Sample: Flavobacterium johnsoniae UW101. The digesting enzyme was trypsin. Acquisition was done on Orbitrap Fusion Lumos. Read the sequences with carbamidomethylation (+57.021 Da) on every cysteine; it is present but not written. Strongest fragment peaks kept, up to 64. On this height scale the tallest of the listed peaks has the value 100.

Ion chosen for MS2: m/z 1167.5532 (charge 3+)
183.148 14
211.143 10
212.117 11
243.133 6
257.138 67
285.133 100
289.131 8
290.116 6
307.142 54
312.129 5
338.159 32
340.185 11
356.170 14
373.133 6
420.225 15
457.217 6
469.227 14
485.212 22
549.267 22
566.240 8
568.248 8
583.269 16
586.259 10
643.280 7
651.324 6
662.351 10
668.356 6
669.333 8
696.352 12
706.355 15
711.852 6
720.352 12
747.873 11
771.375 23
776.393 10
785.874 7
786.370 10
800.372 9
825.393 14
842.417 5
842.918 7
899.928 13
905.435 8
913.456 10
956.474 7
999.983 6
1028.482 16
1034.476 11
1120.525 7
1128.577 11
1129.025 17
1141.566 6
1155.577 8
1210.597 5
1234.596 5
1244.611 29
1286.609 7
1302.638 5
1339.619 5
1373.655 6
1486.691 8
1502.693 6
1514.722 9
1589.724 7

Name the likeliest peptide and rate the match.
1. HFAETGKPLFSSHMIDLSEEPIEENIEICK [secure, 99%]

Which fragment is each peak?
183.148: internal-PL-28, 211.143: internal-PL, 243.133: internal-IE, 257.138: a2, 285.133: b2, 289.131: y2-18, 290.116: y2-17, 307.142: y2, 312.129: internal-SSH, 338.159: b3-18, 340.185: internal-EPI, 356.170: b3, 373.133: internal-EEN, 420.225: y3, 457.217: a4, 469.227: internal-EEPI, 485.212: b4, 549.267: y4, 568.248: b5-18, 583.269: internal-PIEEN, 586.259: b5, 643.280: b6, 662.351: y5, 669.333: internal-PLFSSH, 696.352: internal-PIEENI, 720.352: b13(2+), 771.375: b7, 776.393: y6, 785.874: b14(2+), 786.370: b14(2+)+i, 842.417: b15(2+), 842.918: b15(2+)+i, 899.928: b16(2+), 905.435: y7, 956.474: b17(2+), 999.983: b18(2+), 1034.476: y8, 1128.577: b10, 1129.025: b20(2+), 1244.611: y10, 1302.638: b12, 1373.655: y11, 1502.693: y12, 1589.724: y13

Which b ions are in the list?
b2, b3, b4, b5, b6, b7, b10, b12, b13, b14, b15, b16, b17, b18 and b20.

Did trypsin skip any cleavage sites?
No missed sites.

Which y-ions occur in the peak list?
y2, y3, y4, y5, y6, y7, y8, y10, y11, y12 and y13.